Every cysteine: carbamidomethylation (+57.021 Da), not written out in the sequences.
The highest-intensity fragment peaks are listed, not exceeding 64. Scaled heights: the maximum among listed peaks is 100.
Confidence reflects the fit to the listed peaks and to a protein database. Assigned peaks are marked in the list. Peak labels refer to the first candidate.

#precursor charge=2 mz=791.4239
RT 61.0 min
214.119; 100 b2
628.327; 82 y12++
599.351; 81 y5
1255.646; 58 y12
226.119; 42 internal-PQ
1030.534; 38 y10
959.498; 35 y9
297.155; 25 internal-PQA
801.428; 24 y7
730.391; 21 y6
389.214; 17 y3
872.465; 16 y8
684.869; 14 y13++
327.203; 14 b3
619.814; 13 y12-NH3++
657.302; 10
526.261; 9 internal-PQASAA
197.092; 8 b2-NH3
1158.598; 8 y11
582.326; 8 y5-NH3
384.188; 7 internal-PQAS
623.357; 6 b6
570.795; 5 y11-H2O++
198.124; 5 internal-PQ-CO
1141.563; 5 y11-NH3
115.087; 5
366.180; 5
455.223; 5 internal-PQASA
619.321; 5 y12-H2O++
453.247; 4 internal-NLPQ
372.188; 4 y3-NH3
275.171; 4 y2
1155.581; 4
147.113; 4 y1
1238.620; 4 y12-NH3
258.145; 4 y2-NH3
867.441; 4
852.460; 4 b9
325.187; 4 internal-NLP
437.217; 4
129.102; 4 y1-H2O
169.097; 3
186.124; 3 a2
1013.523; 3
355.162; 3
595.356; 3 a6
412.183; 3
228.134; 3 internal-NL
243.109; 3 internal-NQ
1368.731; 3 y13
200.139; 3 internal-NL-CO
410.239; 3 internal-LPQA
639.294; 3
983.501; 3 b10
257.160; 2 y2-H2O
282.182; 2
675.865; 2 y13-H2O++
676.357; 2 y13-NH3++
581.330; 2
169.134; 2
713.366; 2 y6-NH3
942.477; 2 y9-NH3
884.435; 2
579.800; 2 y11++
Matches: {"VNLPQASAAMPINQK": 0.99}
PTMs: none | Molecular formula: C68H116N20O21S | Error: -0.8 ppm | Cleavages seen: 12 of 14 | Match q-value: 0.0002 | Order taken from the database: V1-N2, P11-I12

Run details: The origin of the sample is Methylocystis hydrogenophila. Sample conditions: strain: SC2; material: cells. Proteins were proteolysed with trypsin. MS used: Q Exactive.